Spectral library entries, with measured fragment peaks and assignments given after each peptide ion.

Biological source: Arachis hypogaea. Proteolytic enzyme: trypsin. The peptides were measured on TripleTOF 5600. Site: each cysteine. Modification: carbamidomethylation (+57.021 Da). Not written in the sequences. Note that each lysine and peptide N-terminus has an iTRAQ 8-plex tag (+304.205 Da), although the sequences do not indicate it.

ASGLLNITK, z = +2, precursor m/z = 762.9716
139.087: 1
141.092: 2
143.105: 3
145.098: 1
145.111: 2
147.107: 2
159.102: 1
201.183: 8
203.184: 3
205.191: 3
219.193: 7
221.189: 1
221.199: 1
223.199: 1
305.211: 2 intact tag
375.239: 1
376.246: 8 b1
376.264: 3
445.268: 1 b2-H2O
451.313: 6 y1
451.334: 1
463.281: 3 b2
520.299: 3 b3
552.350: 4
552.372: 3 y2
605.394: 3 a4
633.360: 2
633.384: 4 b4
665.461: 1 y3
746.446: 2
746.461: 3 b5
746.492: 2
754.450: 1
779.482: 2 y4
779.508: 2
860.505: 8 b6
860.542: 1
892.576: 3 y5
973.563: 2
973.599: 5 b7
1056.633: 1 b8-H2O
1062.677: 3 y7
1073.646: 2
1074.620: 1
1074.681: 1
1149.668: 2
1149.709: 4 y8
1149.741: 2
1202.708: 1
1220.706: 2
1220.753: 11
1220.802: 3
1221.719: 5
1306.762: 4
1306.809: 1
1361.840: 1
1376.826: 1
1378.841: 1
1380.863: 1
1382.875: 1
1506.934: 3
1524.948: 100 precursor
Probability correct: 99%

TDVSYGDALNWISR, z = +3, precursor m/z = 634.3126
110.071: 9
136.075: 58 immonium Y
141.094: 10
143.103: 18
145.105: 10
147.106: 10
153.111: 9
159.093: 17 immonium W
161.114: 8
167.083: 8
175.117: 28 y1
175.127: 8
201.181: 13
219.190: 15
244.090: 8 int GDA
255.146: 12
259.095: 10
262.153: 14 y2
272.171: 100
301.126: 6
305.210: 15 intact tag
306.163: 6
315.172: 8
323.226: 6
336.114: 6 int YGD
362.228: 21
362.246: 6
375.237: 6 y3
387.210: 6
388.238: 7
388.257: 6
414.200: 7
418.293: 10
447.326: 7
451.318: 8
475.307: 18
503.277: 9 b2-H2O
520.271: 6
521.268: 18
521.282: 39 b2
532.313: 8
532.347: 13
561.322: 11 y4
592.344: 7
620.353: 20 b3
622.381: 19
675.357: 18 y5
689.369: 19 b4-H2O
705.409: 7
707.378: 12 b4
707.400: 9
748.383: 6
749.386: 6
766.447: 7
788.448: 8 y6
842.443: 6 y7-NH3
859.464: 11 y7
925.485: 6
926.486: 8
942.519: 7
1031.516: 14 y9
1031.560: 11
1042.484: 7 b7
1053.555: 14
Probability correct: 99%